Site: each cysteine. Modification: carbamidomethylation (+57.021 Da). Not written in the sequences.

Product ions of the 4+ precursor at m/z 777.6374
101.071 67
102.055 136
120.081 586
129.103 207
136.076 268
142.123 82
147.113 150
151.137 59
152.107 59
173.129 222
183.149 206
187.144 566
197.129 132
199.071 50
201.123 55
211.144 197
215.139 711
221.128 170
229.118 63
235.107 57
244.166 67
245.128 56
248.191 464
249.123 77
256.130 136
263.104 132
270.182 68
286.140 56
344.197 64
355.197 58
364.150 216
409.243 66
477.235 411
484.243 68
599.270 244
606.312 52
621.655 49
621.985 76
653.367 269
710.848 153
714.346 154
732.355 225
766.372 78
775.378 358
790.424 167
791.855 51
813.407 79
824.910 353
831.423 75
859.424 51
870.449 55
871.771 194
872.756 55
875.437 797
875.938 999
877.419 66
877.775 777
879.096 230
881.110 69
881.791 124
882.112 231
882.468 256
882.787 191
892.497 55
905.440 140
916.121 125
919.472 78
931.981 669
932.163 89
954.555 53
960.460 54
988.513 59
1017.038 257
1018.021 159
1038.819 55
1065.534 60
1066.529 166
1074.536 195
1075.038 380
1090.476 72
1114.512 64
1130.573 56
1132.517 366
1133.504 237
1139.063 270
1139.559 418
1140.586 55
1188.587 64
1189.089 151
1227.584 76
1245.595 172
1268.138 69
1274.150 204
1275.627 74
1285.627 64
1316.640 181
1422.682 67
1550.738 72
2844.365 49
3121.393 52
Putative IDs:
1. LTFDPGTVEDGLLTVECKLDHPFYVKN [secure, 99%]
Elemental formula: C141H215N33O44S
Theoretical neutral mass: 3106.5321 Da
Precursor mass error: -3.7 ppm
Cleavages seen: 14 of 26
From protein: HMG box-containing protein 1 (HBP1, O60381)
Position in protein: 280-306
Taxon: Homo sapiens
Residues the ladder does not order: L1-T2, P5-T7, C17-P22, F23-N27
What each peak is:
m/z 875.94: y14++ iso1
m/z 875.44: y14++
m/z 877.78: y23+++
m/z 215.14: b2
m/z 931.98: y15++
m/z 120.08: F immonium
m/z 187.14: a2
m/z 1139.56: y19++ iso1
m/z 477.24: b4
m/z 1075.04: y18++ iso1
m/z 1132.52: b11
m/z 775.38: y12++
m/z 824.91: y13++
m/z 1139.06: y19++
m/z 136.08: Y immonium
m/z 1017.04: y17++
m/z 599.27: internal PGTVED
m/z 732.36: b7
m/z 173.13: internal TV-CO
m/z 364.15: internal TFD
m/z 1074.54: y18++
m/z 1245.60: b12
m/z 221.13: internal TF-CO
m/z 714.35: b7-H2O
m/z 710.85: y11++
m/z 1189.09: y20++ iso1
m/z 256.13: internal PGT
m/z 102.06: E immonium
m/z 197.13: b2-H2O
m/z 263.10: internal FD
m/z 916.12: y24+++
m/z 813.41: b22+++
m/z 766.37: y12-H2O++
m/z 249.12: internal TF
m/z 621.99: y15+++ iso1
m/z 1227.58: b12-H2O
m/z 831.42: b8
m/z 484.24: internal PGTVE
m/z 1188.59: y20++
m/z 344.20: b3-H2O
m/z 1114.51: b11-H2O
m/z 229.12: internal VE
m/z 1065.53: y18-H2O++
m/z 988.51: y16++
m/z 355.20: internal PGTV
m/z 235.11: internal FD-CO
m/z 286.14: internal DGL
m/z 245.13: internal PF
m/z 201.12: internal TV
m/z 960.46: b9
m/z 621.66: y15+++

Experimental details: Species: Homo sapiens. Recorded for this sample: strain: Jurkat; extract: K-GG peptide immunoprecipitation; method: SILAC triple labelling (light/medium/heavy), basic reversed-phase fractionation; fraction: basic reversed-phase fraction 4. Fragmentation type: HCD.